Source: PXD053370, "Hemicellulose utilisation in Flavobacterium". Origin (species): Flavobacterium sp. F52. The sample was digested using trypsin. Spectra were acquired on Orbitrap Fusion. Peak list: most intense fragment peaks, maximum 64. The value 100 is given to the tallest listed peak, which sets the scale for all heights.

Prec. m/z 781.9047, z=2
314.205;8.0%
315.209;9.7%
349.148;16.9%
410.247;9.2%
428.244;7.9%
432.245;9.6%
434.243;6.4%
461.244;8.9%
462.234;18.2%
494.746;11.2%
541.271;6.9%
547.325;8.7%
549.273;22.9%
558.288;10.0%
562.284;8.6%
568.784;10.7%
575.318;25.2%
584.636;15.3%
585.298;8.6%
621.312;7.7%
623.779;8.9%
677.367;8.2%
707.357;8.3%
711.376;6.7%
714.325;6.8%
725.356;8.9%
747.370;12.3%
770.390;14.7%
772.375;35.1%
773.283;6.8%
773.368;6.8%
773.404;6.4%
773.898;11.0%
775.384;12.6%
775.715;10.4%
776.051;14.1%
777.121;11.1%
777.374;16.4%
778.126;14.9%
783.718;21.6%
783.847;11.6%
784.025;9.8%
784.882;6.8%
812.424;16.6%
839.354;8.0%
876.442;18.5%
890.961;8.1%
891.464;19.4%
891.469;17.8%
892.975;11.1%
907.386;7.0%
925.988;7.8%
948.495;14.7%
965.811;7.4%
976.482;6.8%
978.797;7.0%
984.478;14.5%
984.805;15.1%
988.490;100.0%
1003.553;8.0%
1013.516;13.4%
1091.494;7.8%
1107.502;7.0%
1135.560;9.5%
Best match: ILSNFPESLTDAQK (90%)
PTMs: none | Elemental formula: C69H111N17O24 | Precursor error: -2.5 ppm | Matched intensity: 31% | Cleavages seen: 6 of 13 | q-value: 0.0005 | Neutral mass: 1561.795 Da | Order not shown by the fragments: L2-S3, P6-L9, D11-K14
Annotated peaks:
314.205  b3
349.148  internal SNF
410.247  b4-H2O
428.244  b4
461.244  y4
462.234  internal LSNF
494.746  y9^2
547.325  a5
558.288  b5-NH3
562.284  y5
575.318  b5
725.356  y13^2
773.404  parent-NH3^2
988.490  y9
1135.560  y10